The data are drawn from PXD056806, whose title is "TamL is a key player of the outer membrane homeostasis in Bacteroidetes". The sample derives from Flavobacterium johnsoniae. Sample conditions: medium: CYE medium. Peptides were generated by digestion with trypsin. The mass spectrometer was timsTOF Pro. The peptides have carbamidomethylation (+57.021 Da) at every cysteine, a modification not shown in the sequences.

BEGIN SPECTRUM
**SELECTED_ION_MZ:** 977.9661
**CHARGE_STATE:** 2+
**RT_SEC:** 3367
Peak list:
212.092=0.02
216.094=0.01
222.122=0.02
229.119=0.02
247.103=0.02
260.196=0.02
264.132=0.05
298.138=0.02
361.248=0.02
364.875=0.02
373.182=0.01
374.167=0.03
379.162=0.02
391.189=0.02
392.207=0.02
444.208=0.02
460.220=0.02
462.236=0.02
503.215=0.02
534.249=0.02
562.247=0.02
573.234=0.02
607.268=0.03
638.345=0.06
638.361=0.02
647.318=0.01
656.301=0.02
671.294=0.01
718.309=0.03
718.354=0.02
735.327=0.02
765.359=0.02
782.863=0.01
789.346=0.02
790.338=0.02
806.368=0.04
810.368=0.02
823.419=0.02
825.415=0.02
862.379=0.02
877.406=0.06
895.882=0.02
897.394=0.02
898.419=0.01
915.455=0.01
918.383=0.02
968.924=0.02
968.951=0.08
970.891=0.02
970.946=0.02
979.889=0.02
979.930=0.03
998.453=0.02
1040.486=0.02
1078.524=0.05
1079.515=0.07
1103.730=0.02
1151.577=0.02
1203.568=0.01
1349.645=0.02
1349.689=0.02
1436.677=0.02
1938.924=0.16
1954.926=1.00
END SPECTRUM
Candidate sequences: {"QYVESQAAYNYYNTLK": 0.99}
Modified residues: none
Elemental formula: C89H127N21O29
Calculated mass: 1953.9109 Da
Error: +3.5 ppm
Intensity explained: 64%
Backbone bonds with an ion: 10 of 15
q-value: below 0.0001
Protein match: Hypothetical lipoprotein (Fjoh_1436, A5FJZ6)
Residues: 250-265
Organism: Flavobacterium johnsoniae
Observed mass: 1953.918 Da
Peak identities: 260.196 y2, 264.132 a2, 361.248 y3, 373.182 b3-H2O, 374.167 b3-NH3, 379.162 internal-YNT, 444.208 internal-VESQ, 503.215 b4-NH3, 607.268 b5, 638.345 y5, 718.309 b6-NH3, 718.354 y12²⁺, 735.327 b6, 782.863 y13²⁺, 789.346 b7-NH3, 806.368 b7, 877.406 b8, 898.419 y7-NH3, 915.455 y7, 968.951 parent-H2O²⁺, 1040.486 b9, 1078.524 y8, 1203.568 y10-NH3, 1954.926 parent